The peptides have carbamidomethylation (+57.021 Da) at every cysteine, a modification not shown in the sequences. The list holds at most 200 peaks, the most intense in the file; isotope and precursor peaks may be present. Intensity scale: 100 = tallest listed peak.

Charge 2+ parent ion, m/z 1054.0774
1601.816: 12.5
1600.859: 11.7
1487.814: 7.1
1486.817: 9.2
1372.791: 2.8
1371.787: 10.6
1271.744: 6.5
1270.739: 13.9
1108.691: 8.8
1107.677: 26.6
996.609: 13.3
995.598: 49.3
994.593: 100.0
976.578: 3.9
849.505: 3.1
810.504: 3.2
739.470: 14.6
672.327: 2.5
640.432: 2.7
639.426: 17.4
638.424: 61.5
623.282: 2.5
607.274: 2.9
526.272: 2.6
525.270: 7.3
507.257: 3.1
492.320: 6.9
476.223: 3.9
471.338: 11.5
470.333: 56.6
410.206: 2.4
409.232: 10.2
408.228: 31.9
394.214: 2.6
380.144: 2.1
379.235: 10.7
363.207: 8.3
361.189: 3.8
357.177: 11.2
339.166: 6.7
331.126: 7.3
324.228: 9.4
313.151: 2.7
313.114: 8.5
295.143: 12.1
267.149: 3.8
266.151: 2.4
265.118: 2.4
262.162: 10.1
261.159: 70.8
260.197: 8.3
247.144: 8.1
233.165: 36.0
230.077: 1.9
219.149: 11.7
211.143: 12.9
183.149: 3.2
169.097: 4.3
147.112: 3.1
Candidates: {"IFFVNDTYLPSATPAPLLK": "99%"}
Theoretical neutral mass: 2106.1401 Da; Precursor mass error: +0.1 ppm; Matched intensity: 92%; Cleavages seen: 14 of 18; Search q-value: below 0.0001; Protein: Seed linoleate 9S-lipoxygenase (LOX1.4, P24095); Location: 168-186; Stretches of unproven order: I1-F2, P10-S11, P14-A15, P16-L17
Assignments: y1+ (147.112) | int. PA (169.097) | int. LP-CO (183.149) | int. LP (211.143) | int. FV-CO (219.149) | int. ND (230.077) | a2+ (233.165) | int. FV (247.144) | y2+ (260.197) | b2+ (261.159) | b2+ M+1 (262.162) | int. TY (265.118) | int. PAP (266.151) | int. FF-CO (267.149) | int. FF (295.143) | int. NDT-H2O (313.114) | int. PLL (324.228) | int. NDT (331.126) | int. PSAT (357.177) | int. FVN (361.189) | int. PAPL (379.235) | int. DTY (380.144) | int. FFV (394.214) | b3+ (408.228) | b3+ M+1 (409.232) | y4+ (470.333) | y4+ M+1 (471.338) | int. PAPLL (492.320) | int. PSATPA (525.270) | int. PSATPA M+1 (526.272) | y6+ (638.424) | y6+ M+1 (639.426) | y6+ M+2 (640.432) | y7+ (739.470) | y8+ (810.504) | y10-H2O+ (976.578) | y10+ (994.593) | y10+ M+1 (995.598) | y10+ M+2 (996.609) | y11+ (1107.677) | y12+ (1270.739) | y12+ M+1 (1271.744) | y13+ (1371.787) | y13+ M+1 (1372.791) | y14+ (1486.817) | y14+ M+1 (1487.814) | y15+ (1600.859)

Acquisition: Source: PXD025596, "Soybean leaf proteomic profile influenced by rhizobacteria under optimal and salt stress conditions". Species of origin: Glycine max. Recorded for this sample: material: leaf; setting: growth chamber, vermiculite; time: 28 days after planting. Protease for the digest: trypsin. Recorded on Q Exactive HF.